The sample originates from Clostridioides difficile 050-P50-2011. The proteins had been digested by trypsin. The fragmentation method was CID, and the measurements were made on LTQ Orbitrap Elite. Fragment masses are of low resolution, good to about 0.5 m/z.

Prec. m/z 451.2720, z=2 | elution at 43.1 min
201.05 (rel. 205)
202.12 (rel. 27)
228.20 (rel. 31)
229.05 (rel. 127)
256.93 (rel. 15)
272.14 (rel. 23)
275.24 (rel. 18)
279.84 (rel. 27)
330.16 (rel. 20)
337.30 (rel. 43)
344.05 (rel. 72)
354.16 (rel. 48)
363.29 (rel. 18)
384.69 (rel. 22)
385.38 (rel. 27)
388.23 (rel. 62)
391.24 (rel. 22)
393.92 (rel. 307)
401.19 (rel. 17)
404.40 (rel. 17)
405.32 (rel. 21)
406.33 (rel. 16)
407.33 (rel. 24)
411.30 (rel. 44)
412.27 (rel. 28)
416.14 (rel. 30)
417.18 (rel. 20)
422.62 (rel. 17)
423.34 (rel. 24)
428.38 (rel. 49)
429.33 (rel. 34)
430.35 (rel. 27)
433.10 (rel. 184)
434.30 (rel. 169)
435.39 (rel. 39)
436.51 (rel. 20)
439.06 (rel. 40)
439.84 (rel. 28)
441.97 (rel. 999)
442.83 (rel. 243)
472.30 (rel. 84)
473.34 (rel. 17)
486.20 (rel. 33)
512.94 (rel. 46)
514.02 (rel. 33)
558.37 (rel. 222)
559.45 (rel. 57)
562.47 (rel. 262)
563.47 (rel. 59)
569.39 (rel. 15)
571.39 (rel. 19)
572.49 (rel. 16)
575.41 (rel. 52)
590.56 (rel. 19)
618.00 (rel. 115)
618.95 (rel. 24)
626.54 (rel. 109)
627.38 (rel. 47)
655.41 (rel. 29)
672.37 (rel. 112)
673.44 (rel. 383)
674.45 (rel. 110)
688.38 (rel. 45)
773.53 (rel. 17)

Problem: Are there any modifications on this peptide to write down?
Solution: No, there is none to report.

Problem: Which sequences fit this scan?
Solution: DLDGILKK
Confidence in the match: strong, 95%

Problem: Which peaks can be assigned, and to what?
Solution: 388.23 -> y3 +LKK | 558.37 -> y5 +GI | 673.44 -> y6 +D | 393.92 -> y7++ +L | 229.05 -> b2 +DL | 344.05 -> b3 +D | 655.41 -> y6-H2O | 201.05 -> a2 | 486.20 -> a5 | 441.97 -> precursor-H2O++ | 559.45 -> y5 13C | 674.45 -> y6 13C

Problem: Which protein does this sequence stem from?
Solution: ABC transporter permease (SAMEA1710456_00782, A0AAX3GWS4), residues 335 to 342; the same sequence is also encoded elsewhere (other genes: 2).

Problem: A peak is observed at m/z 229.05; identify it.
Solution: The m/z 229.05 peak is b2, meaning the first 2 residues (DL), charge 1+.

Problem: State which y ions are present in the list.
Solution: y3, y5, y6 and y7.